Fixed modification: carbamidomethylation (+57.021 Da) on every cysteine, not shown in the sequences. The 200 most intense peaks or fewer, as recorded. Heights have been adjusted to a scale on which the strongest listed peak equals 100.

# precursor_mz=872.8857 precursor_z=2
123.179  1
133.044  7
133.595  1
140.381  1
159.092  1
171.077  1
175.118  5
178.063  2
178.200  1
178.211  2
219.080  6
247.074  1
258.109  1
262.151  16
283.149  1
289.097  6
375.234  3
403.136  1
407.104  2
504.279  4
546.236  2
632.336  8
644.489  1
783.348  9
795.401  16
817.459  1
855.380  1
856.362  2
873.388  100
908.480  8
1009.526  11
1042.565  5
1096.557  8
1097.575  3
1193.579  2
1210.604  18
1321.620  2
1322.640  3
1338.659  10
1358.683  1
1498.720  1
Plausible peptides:
#1 DMCQNSTLYQESLR (confidence 99%)
Mods: only the fixed ones
Theoretical neutral mass: 1743.7556 Da
Precursor mass error: +0.7 ppm
Intensity explained: 43%
Bond coverage: 11 of 13
Residues whose order the peaks leave open: D1-M2, S12-L13
Peak identities:
133.044	Imm-C(cam)
175.118	y1
219.080	a2
247.074	b2
258.109	internal-QE
289.097	internal-CQ
375.234	y3
403.136	internal-CQN
407.104	b3
504.279	y4
632.336	y5
795.401	y6
908.480	y7
1009.526	y8
1096.557	y9
1193.579	y10-NH3
1210.604	y10
1338.659	y11

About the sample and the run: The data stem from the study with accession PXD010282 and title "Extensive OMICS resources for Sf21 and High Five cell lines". Species in the dataset: Spodoptera frugiperda and Trichoplusia ni. Experimental condition: strain: High Five; material: cells; extract: tryptic peptides, high pH reversed-phase prefractionated; method: MaxQuant Andromeda peak list, HCD FTMS. For digestion, trypsin was used. Where isotope peaks gave a fragment's charge, it was converted to its singly charged m/z.